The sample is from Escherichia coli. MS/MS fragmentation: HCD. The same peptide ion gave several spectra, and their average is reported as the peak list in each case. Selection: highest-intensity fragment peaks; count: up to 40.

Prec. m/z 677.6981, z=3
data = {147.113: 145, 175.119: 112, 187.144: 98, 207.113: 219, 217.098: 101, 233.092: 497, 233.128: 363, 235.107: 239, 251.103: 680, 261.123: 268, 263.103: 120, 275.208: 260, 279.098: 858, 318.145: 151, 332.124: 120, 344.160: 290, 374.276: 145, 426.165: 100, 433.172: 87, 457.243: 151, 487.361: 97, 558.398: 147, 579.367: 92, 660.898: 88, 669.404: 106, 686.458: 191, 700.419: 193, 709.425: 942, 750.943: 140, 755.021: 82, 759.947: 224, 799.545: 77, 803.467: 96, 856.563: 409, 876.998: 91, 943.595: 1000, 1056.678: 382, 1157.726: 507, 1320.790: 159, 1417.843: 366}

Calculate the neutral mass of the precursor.
2030.072 Da, found by subtracting 1.00728 from the m/z and multiplying the difference by 3.

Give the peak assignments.
y1 +K = 147.113, y2 +K = 275.208, y3 +V = 374.276, y4 +L = 487.361, y5 +A = 558.398, y6 +Q = 686.458, y7 +I = 799.545, y8 +G = 856.563, y9 +S = 943.595, y10 +I = 1056.678, y11 +T = 1157.726, y11++ = 579.367, y12 +Y = 1320.790, y12++ = 660.898, y13 +P = 1417.843, y13++ = 709.425, y14++ +T = 759.947, y15++ +S = 803.467, y16++ +F = 876.998, b2 +YD = 279.098, b3 +F = 426.165, y13-H2O++ = 700.419, y14-H2O++ = 750.943, a2 = 251.103, int. FS-CO = 207.113, int. FS-H2O = 217.098, int. PY-CO = 233.128, int. FS = 235.107, int. PY = 261.123, int. DF = 263.103

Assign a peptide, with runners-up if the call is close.
YDFSTPYTISGIQALVKK (confidence 99%)

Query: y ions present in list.
y1, y2, y3, y4, y5, y6, y7, y8, y9, y10, y11, y12, y13, y14, y15 and y16.

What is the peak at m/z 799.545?
The peak at m/z 799.545 is y7: the last 7 residues (IQALVKK), charge 1+.

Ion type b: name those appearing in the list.
b2 and b3.

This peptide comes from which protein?
L-cystine-binding protein TcyJ (tcyJ, P0AEM9), residues 118 to 135.